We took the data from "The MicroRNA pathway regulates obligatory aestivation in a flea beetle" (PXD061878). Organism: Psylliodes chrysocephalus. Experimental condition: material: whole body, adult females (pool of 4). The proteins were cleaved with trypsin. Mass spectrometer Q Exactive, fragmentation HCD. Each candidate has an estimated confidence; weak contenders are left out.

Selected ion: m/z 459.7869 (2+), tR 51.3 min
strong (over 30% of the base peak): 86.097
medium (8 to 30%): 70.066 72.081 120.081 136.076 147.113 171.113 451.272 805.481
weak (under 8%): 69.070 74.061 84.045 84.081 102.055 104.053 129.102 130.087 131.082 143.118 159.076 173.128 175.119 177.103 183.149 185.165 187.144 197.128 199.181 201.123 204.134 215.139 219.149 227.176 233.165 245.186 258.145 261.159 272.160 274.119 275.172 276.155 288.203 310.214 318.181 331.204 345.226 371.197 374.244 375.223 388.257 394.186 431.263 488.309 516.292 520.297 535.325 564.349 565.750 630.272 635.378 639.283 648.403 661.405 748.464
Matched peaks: 147.113 -> y1, 276.155 -> y2, 375.223 -> y3, 488.309 -> y4, 635.378 -> y5, 748.464 -> y6, 805.481 -> y7, 171.113 -> b2, 431.263 -> b4, 129.102 -> y1-H2O, 130.087 -> y1-NH3, 258.145 -> y2-H2O, 143.118 -> a2, 451.272 -> parent-NH3^2, 233.165 -> LF-CO internal, 261.159 -> LF internal, 318.181 -> GLF internal, 374.244 -> LFL internal, 72.081 -> Imm-V, 84.045 -> Imm-E-H2O, 84.081 -> Imm-K-NH3, 86.097 -> Imm-L/I, 102.055 -> Imm-E, 120.081 -> Imm-F
Likeliest peptide: IGLFLVEK (99%)
Modified residues: none; Theoretical neutral mass: 917.5586 Da; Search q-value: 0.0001; Protein: C-type lectin domain-containing protein (PSYICH_LOCUS374, A0A9P0G252); Position in protein: 102-109; Organism: Psylliodes chrysocephalus; Residues the ladder does not order: none